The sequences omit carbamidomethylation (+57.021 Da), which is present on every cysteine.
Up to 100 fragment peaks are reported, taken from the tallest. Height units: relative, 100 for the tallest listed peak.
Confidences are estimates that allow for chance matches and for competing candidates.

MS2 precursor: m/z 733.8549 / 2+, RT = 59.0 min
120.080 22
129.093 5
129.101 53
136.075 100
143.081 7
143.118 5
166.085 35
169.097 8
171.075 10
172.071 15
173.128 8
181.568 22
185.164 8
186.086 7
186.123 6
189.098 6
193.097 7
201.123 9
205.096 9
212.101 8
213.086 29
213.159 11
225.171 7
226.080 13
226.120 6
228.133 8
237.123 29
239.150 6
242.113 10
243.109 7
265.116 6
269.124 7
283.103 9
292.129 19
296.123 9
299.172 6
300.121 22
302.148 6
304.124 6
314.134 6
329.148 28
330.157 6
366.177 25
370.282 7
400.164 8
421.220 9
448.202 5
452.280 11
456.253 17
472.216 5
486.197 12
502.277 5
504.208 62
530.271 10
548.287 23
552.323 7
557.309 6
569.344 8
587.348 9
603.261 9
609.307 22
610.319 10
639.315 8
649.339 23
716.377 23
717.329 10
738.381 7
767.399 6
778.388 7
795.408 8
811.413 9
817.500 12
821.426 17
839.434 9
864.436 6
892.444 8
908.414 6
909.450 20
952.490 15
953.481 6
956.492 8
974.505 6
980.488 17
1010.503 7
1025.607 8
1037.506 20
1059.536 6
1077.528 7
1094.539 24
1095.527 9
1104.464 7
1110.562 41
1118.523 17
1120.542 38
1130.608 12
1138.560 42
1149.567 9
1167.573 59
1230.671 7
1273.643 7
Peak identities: 166.085 (y1), 329.148 (y2), 1167.573 (y10), 172.071 (b2), 795.408 (b7), 909.450 (b8), 980.488 (b9), 1037.506 (b10), 1138.560 (b11), 1149.567 (y10-H2O), 639.315 (y11-H2O++), 283.103 (b3-NH3), 778.388 (b7-NH3), 1120.542 (b11-H2O), 952.490 (a9), 1110.562 (a11), 243.109 (internal NAG), 299.172 (internal LNA), 120.080 (imm(F)), 136.075 (imm(Y))
Proposed sequence: GNQPERLNAGTYF (confidence 99%)
Modifications: none | Molecular formula: C64H95N19O21 | Precursor mass error: +0.2 ppm | Share of listed intensity explained: 35% | Bonds covered: 8 of 12 | Protein match: NADH-ubiquinone oxidoreductase chain 4 (MT-ND4, P03905) | Position in protein: 137-149 | Taxon: Homo sapiens | Order not shown by the fragments: G1-N2, P4-L7

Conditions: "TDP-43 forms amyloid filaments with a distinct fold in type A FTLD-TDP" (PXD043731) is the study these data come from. This sample is of Homo sapiens origin. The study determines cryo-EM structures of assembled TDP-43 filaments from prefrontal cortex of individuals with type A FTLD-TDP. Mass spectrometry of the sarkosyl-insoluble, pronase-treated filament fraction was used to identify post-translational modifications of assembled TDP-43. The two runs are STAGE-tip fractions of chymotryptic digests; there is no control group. Sarkosyl-insoluble, pronase-treated TDP-43 filaments dissolved in HFIP, reduced, alkylated, chymotrypsin-digested, STAGE-tip fractionated; nanoLC C18 (HSS T3) on Orbitrap Eclipse, DDA HCD MS2. Protease used: chymotrypsin. Mass spectrometer: Orbitrap Eclipse. Fragmentation method: HCD.